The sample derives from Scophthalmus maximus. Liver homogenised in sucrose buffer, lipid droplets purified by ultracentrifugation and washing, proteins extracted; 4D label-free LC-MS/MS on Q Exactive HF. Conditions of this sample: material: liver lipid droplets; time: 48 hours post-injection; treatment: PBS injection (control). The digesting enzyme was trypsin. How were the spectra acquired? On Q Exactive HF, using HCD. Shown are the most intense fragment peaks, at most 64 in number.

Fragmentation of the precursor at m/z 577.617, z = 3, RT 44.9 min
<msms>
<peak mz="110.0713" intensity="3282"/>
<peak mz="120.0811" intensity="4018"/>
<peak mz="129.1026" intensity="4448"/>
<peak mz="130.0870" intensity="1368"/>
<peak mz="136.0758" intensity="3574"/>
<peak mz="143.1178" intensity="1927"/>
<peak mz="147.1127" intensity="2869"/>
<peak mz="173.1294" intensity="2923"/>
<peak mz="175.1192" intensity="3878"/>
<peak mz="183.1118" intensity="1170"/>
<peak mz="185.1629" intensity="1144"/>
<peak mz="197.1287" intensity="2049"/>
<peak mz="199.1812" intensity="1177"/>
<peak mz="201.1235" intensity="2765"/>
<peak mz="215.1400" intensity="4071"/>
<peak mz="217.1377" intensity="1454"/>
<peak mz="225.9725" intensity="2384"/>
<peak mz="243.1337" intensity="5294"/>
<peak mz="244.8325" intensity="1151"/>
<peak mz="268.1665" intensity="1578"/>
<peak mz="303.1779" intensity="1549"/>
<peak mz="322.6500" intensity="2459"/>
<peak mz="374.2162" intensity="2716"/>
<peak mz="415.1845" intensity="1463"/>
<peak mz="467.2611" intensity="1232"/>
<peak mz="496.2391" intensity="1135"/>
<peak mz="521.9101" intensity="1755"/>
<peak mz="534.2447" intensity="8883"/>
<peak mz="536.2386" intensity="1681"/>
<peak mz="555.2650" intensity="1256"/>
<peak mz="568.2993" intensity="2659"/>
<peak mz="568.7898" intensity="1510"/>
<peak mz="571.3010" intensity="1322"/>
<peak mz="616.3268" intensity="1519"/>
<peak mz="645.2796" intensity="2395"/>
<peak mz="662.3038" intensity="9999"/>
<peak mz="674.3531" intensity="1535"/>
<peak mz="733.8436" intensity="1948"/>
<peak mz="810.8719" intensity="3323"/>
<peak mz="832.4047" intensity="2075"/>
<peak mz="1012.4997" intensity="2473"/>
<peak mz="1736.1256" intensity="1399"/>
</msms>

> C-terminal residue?
Arginine, R.

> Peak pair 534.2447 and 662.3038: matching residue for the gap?
Delta = 128.0591; match: glutamine (Q) (residue mass 128.0586).

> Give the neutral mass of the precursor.
Multiplying (m/z − 1.00728) by 3 gives a neutral mass of 1729.829 Da.

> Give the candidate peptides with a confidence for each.
ELLELGDEGLQC[Carbamidomethyl]AQR
Estimated confidence: 99%

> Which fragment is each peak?
175.1192: y1, 215.1400: a2, 243.1337: b2, 303.1779: y2, 374.2162: y3, 415.1845: internal-ELGD, 534.2447: y4, 645.2796: y5-NH3, 662.3038: y5, 832.4047: y7

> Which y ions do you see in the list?
y1, y2, y3, y4, y5 and y7.